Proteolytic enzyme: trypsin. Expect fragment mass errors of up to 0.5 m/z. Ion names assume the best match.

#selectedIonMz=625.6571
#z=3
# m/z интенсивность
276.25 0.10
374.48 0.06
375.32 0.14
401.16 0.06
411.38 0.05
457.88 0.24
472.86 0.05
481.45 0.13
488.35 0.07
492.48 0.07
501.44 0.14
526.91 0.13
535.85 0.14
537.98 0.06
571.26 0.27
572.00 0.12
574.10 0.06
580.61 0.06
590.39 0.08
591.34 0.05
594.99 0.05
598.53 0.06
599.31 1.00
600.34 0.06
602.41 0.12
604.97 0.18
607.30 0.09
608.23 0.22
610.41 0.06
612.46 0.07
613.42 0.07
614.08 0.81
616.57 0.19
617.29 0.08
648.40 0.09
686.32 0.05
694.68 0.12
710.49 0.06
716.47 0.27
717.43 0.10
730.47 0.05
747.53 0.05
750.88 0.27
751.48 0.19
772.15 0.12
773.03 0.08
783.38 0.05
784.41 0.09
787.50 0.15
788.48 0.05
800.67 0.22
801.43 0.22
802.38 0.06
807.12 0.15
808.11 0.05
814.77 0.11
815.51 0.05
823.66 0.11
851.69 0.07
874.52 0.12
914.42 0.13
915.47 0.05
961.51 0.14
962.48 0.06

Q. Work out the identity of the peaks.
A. 276.25 (y2 +TR), 375.32 (y3 +V), 488.35 (y4 +L), 602.41 (y5 +N), 716.47 (y6 +N), 787.50 (y7 +A), 874.52 (y8 +S), 961.51 (y9 +S), 481.45 (y9^2), 537.98 (y10^2 +I), 823.66 (y16^2), 401.16 (b4), 730.47 (b7 +LDT), 801.43 (b8 +A), 914.42 (b9 +I), 457.88 (b9^2), 501.44 (b10^2 +S), 694.68 (b14^2), 750.88 (b15^2 +L), 800.67 (b16^2 +V), 783.38 (b8-H2O), 784.41 (b8-NH3), 535.85 (b11-H2O^2), 717.43 (y6 iso1), 788.48 (y7 iso1), 802.38 (b8 iso1), 915.47 (b9 iso1), 962.48 (y9 iso1)

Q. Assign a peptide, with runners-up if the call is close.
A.
#1 TQGNLDTAISSANNLVTR | secure, 99%